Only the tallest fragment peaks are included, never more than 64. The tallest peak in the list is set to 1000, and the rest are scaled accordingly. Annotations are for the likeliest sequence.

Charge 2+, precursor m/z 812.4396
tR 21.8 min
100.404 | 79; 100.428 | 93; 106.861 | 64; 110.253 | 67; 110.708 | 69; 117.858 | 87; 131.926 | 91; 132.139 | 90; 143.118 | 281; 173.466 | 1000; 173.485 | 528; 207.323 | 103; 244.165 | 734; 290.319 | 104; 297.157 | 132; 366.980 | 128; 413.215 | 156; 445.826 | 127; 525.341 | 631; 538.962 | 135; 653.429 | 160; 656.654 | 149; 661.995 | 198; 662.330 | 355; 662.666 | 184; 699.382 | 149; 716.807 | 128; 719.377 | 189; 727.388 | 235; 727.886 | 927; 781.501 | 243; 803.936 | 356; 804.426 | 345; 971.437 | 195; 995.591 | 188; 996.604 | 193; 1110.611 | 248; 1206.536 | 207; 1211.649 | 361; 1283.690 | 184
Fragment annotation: 143.118 a2; 244.165 y2; 413.215 b5; 525.341 y5; 653.429 y6; 727.388 y14++; 781.501 y7; 803.936 precursor-NH3++; 971.437 b10; 995.591 y9; 1110.611 y10; 1211.649 y11
Peptide matches:
- AVGNATDDVQKPLAPK: 99%
Elemental formula: C70H118N20O24; Precursor error: +1.1 ppm; Matched intensity: 38%; Source protein: RNA-binding protein (slr1, B6JXA2); Species: Schizosaccharomyces japonicus; Measured neutral mass: 1622.865 Da

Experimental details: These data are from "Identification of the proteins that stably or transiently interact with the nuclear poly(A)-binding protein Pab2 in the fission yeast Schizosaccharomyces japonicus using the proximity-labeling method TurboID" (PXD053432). The sample originates from Schizosaccharomyces japonicus. The digestion used trypsin. Acquisition: HCD on Orbitrap Fusion.